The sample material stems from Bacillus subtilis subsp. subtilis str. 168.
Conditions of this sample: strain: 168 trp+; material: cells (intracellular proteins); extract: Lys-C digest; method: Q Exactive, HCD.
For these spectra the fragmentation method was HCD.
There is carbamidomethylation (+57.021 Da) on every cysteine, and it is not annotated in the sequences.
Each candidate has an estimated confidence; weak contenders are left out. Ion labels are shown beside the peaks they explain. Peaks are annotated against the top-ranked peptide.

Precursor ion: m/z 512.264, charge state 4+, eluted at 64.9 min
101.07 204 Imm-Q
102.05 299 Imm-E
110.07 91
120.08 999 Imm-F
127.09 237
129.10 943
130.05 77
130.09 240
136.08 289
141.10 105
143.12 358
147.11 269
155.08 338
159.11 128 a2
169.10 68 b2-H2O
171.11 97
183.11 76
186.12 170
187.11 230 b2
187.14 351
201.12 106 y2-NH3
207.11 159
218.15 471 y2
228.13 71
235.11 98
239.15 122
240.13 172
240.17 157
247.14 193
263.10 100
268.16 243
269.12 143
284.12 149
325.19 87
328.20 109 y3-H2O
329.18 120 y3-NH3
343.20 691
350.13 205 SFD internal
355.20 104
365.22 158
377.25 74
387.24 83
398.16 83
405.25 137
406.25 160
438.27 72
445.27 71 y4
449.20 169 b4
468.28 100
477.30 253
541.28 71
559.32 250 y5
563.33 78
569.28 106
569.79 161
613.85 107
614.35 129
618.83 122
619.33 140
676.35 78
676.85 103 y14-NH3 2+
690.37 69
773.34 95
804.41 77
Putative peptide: VSFDVEQGARGAQAANVQKA, 0.90
Modifications: none; Formula: C86H140N28O30; Calculated monoisotopic mass: 2045.0290 Da; Explained intensity: 29%; Bonds covered: 5 of 19; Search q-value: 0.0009; Protein match: Cold shock protein CspC (cspC, P39158); Taxon: Bacillus subtilis; Observed mass: 2045.027 Da